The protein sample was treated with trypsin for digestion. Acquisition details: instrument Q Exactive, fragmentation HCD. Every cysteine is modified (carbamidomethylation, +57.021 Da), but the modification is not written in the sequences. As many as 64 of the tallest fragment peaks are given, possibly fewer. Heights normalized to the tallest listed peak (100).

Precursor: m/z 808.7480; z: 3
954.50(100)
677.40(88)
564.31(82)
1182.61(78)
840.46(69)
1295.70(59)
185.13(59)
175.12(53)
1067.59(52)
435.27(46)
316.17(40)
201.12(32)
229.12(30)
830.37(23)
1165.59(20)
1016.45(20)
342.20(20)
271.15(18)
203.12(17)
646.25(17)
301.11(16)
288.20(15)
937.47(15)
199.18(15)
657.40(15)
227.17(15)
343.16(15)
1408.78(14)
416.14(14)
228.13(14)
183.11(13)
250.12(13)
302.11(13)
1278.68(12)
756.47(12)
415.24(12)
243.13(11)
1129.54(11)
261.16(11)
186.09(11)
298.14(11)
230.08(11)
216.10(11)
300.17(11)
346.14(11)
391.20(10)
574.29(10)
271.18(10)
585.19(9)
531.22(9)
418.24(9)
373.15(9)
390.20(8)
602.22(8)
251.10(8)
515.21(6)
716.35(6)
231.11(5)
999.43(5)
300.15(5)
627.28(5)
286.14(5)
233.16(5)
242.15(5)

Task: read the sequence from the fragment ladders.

Precursor m/z 808.7480, charge 3+, neutral mass 2423.222 Da.

The y-ion series, read from the C-terminus, with a start of 19.018 (water plus a proton):
y1 175.12: +156.10 = R
y2 288.20: +113.08 = L/I
y3 435.27: +147.07 = F
y4 564.31: +129.04 = E
y5 677.40: +113.09 = L/I
y6 840.46: +163.06 = Y
y7 954.50: +114.04 = N
y8 1067.59: +113.09 = L/I
y9 1182.61: +115.02 = D
y10 1295.70: +113.09 = L/I
y11 1408.78: +113.08 = L/I
Interval from the last y ion to the full peptide (MH+): 1015.45 = a gap, not read here

b fragments, read from the N-terminus, starting with one proton (1.007):
b2 185.13: +184.12 = possibly A + L/I (order not shown)
b3 316.17: +131.04 = M
b4 415.24: +99.07 = V
b 830.37: +415.13 = a gap, not read here
b 1016.45: +186.08 = W
b 1129.54: +113.09 = L/I

Together the steps give <gap 184.12>MV<gap 415.13>WLLDLNYLEFLR, with each open stretch written as its mass. Mass does not tell L from I, so L stands for either.

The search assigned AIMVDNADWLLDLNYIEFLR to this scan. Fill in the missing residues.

184.12 Da is AI, whose residues add up to 184.121.
415.13 Da is DNAD, whose residues add up to 415.134.
The whole peptide comes to 2423.220 Da, against 2423.222 measured.

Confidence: 0.99
Assigned peaks: 175.12 y1+; 185.13 b2+; 186.09 int NA; 199.18 int LL-CO; 201.12 int LD-CO; 203.12 int MV-CO; 227.17 int LL; 228.13 int LN; 229.12 int LD; 230.08 int DN; 231.11 int MV; 233.16 int FL-CO; 243.13 int IE; 261.16 int FL; 271.18 y2-NH3+; 288.20 y2+; 300.17 int WL; 301.11 int DNA; 302.11 int DW; 316.17 b3+; 342.20 int LLD; 343.16 int DLN; 346.14 int MVD; 373.15 int ADW; 390.20 int IEF; 391.20 int LNY; 415.24 b4+; 416.14 int DNAD; 418.24 y3-NH3+; 435.27 y3+; 564.31 y4+; 627.28 b6-NH3+; 677.40 y5+; 830.37 b8+; 840.46 y6+; 937.47 y7-NH3+; 954.50 y7+; 999.43 b9-NH3+; 1016.45 b9+; 1067.59 y8+; 1129.54 b10+; 1165.59 y9-NH3+; 1182.61 y9+; 1278.68 y10-NH3+; 1295.70 y10+; 1408.78 y11+